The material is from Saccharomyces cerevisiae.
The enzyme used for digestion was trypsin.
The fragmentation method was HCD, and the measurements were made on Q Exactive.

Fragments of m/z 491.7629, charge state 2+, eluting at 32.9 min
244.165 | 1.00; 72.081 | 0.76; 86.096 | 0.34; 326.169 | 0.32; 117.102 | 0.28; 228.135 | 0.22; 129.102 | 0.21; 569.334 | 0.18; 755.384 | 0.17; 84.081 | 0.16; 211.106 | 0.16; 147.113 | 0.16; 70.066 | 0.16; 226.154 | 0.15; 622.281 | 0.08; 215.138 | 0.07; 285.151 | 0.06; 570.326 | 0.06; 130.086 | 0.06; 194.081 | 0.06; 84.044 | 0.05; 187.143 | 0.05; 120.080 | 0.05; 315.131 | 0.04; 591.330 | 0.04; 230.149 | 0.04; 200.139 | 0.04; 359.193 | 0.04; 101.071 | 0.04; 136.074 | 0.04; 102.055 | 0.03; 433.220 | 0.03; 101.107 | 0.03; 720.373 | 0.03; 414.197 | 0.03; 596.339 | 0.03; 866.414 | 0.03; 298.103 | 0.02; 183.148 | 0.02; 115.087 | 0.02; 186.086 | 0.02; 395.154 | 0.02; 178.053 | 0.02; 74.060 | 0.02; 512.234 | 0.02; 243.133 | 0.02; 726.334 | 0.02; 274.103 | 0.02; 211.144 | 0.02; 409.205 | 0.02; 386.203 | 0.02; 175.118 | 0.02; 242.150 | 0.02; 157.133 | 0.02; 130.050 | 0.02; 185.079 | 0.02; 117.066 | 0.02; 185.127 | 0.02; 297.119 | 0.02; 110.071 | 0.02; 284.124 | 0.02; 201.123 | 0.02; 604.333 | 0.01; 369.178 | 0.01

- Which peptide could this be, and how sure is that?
  VQGEPLDPK
Estimated probability: 0.99

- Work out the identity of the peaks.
  70.066 = Imm-P, 72.081 = Imm-V, 84.044 = Imm-E-H2O, 84.081 = Imm-K-NH3, 86.096 = Imm-L/I, 101.071 = Imm-Q, 101.107 = Imm-K, 102.055 = Imm-E, 129.102 = y1-H2O, 130.086 = y1-NH3, 147.113 = y1, 183.148 = internal PL-CO, 186.086 = internal QG, 200.139 = a2, 211.106 = b2-NH3, 211.144 = internal PL, 226.154 = y2-H2O, 228.135 = b2, 244.165 = y2, 284.124 = internal GEP, 285.151 = b3, 297.119 = internal QGE-H2O, 315.131 = internal QGE, 326.169 = internal PLD, 359.193 = y3, 386.203 = a4, 414.197 = b4, 433.220 = y8-H2O 2+, 569.334 = y5, 755.384 = y7, 866.414 = y8-NH3

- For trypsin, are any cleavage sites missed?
  Missed cleavages: none.

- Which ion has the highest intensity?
  m/z 244.165 corresponds to y2, i.e. the last 2 residues (PK), charge 1+.